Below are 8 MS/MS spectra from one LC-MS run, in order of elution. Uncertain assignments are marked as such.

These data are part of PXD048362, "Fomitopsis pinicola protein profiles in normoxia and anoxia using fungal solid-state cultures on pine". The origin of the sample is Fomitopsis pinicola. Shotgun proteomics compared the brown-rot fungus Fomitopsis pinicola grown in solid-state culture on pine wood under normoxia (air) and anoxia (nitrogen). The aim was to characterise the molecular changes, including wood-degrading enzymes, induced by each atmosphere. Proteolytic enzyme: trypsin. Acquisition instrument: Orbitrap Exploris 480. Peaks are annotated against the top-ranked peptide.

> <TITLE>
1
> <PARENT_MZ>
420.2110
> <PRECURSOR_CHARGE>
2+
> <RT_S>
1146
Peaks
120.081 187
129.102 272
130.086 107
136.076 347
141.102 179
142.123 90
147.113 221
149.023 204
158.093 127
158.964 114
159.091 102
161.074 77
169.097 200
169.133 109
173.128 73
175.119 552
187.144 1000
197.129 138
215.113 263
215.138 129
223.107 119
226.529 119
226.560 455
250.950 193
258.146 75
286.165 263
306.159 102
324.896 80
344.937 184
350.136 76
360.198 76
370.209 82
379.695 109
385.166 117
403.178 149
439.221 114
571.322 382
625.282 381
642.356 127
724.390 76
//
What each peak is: none
ID: no peptide assigned
Measured neutral mass: 838.407 Da

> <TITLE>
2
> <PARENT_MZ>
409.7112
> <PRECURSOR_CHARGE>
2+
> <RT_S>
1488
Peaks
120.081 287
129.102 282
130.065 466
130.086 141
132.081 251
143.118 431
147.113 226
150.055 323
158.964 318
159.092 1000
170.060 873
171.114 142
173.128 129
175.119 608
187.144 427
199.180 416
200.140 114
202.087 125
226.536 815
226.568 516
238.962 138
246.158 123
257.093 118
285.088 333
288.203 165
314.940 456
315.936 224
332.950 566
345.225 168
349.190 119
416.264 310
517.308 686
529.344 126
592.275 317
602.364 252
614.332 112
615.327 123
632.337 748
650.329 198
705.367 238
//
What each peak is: y1+ +R (175.119); y2+ +A (246.158); y3+ +V (345.225); y4+ +A (416.264); y5+ +T (517.308); y6+ +D (632.337); y6-H2O+ (614.332); imm(W) (159.092)
ID: WDTAVAR
Probability correct: 0.98
PTMs: none
Measured neutral mass: 817.408 Da

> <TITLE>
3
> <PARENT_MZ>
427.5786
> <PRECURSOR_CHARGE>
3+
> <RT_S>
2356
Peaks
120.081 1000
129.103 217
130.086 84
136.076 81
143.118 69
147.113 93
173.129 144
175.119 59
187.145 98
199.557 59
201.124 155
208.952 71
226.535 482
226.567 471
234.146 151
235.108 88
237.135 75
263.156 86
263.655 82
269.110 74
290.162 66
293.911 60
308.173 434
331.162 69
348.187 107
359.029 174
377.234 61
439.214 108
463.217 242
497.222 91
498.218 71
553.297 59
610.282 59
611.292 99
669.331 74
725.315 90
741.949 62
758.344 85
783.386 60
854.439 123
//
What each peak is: y1+ +K (147.113); y4++ +HLE (263.655); y6+ +EQ (783.386); y7+ +A (854.439); b2+ +LS (201.124); y1-H2O+ (129.103); y1-NH3+ (130.086); a2+ (173.129)
ID: LSLLAEQHLEK
Probability correct: 0.85
PTMs: none
Measured neutral mass: 1279.714 Da
Probably mixed in: AVHMLDFDNSK (3+), giving y2+ (234.146); b3+ (308.173); y3+ (348.187); b4+ (439.214); y4+ (463.217); y5+ (610.282); y6+ (725.315)

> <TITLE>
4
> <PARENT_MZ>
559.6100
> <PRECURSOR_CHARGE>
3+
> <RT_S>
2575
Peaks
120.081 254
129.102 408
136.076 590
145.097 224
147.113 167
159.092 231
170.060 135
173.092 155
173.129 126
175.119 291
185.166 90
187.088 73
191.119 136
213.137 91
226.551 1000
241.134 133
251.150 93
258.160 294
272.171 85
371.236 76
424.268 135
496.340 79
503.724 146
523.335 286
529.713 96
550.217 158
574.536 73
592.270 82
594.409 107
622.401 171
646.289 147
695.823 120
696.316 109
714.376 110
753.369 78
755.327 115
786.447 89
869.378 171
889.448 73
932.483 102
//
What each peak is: y1+ +R (175.119); y2+ +P (272.171); y3+ +V (371.236); y6+ +DEV (714.376); y8+ +FA (932.483); b2+ +TA (173.092); a2+ (145.097); imm(F) (120.081)
ID: TAEADKEFADEVVPR
Probability correct: 0.90
PTMs: none
Measured neutral mass: 1675.808 Da

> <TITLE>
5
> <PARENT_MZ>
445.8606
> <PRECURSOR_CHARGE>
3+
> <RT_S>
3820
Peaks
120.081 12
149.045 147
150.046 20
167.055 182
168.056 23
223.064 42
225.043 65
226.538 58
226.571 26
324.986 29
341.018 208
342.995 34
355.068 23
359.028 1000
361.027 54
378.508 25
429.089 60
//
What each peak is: none
ID: none found
Measured neutral mass: 1334.560 Da

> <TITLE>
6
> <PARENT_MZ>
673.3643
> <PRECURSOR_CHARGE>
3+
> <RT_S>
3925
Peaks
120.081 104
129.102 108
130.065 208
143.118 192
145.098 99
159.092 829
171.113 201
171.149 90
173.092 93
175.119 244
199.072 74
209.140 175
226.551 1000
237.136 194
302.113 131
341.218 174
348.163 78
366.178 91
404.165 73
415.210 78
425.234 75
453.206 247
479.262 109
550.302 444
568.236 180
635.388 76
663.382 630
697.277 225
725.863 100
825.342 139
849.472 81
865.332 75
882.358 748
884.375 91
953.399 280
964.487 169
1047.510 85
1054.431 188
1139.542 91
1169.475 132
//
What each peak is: none
ID: unknown
Measured neutral mass: 2017.071 Da
Several fragments fit a peptide of similar m/z: HVELALWDTAGQEDYDR (3+), giving y1+ (175.119); b2+ (237.136); b3+ (366.178); y3+ (453.206); b4+ (479.262); b5+ (550.302); y4+ (568.236); b6+ (663.382); y5+ (697.277); y6+ (825.342); y7+ (882.358); y8+ (953.399); b8+ (964.487); y10+ (1169.475)

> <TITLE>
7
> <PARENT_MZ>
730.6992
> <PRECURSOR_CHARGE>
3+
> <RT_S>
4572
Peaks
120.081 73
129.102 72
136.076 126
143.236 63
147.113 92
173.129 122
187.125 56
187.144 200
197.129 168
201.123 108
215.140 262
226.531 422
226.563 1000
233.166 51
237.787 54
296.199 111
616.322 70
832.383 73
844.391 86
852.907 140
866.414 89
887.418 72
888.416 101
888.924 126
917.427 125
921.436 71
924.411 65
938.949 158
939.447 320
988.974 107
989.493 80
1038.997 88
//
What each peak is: none
ID: unassigned
Measured neutral mass: 2189.076 Da

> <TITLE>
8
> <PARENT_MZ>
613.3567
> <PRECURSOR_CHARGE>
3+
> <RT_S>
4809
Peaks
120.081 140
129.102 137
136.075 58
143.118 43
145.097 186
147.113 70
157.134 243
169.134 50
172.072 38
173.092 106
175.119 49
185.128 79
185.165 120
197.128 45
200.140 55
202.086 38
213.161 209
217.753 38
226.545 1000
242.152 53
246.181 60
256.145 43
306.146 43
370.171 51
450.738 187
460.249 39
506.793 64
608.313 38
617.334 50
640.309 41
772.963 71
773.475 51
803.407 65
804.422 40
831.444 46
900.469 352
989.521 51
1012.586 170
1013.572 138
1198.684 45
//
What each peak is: none
ID: unknown
Measured neutral mass: 1837.048 Da